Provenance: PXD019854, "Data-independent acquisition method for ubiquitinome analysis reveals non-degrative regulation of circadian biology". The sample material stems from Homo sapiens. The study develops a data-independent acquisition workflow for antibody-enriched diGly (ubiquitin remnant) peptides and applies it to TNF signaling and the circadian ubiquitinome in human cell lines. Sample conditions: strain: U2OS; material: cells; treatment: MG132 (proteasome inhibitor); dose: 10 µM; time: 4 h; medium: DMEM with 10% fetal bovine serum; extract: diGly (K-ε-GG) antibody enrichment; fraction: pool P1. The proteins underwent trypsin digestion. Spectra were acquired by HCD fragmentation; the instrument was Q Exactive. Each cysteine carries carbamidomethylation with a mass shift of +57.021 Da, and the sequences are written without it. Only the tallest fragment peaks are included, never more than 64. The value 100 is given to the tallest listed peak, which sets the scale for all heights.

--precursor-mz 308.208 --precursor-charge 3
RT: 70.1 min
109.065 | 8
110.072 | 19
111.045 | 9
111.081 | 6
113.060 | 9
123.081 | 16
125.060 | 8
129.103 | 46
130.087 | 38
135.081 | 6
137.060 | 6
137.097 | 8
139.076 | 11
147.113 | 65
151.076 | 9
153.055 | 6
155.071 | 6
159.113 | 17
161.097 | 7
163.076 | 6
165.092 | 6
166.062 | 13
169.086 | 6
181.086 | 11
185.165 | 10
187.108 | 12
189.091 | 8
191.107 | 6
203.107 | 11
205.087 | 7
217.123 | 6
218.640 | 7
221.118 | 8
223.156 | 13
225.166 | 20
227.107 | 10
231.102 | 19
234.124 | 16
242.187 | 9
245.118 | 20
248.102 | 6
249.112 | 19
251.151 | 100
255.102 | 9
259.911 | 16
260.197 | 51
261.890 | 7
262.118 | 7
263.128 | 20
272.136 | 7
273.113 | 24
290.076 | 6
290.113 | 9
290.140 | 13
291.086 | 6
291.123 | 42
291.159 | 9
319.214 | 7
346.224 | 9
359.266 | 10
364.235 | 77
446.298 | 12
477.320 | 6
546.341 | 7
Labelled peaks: b2 (251.15) | b3 (364.24) | y1 (147.11) | y2 (260.20) | y1-H2O (129.10) | y1-NH3 (130.09) | imm. H (110.07) | internal SV-CO (159.11) | a2 (223.16) | internal SV (187.11) | y4 (446.30) | y3 (359.27) | y2-H2O (242.19) | b3-H2O (346.22) | b5-H2O (546.34) | b4 (477.32)
ID: LHLLSVLK
Posterior probability: 0.99
Mods: none
Chemical formula: C44H79N11O10
Backbone bonds with an ion: 6 of 7
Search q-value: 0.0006
Taxon: Homo sapiens
Observed mass: 921.602 Da
Order not shown by the fragments: L1-H2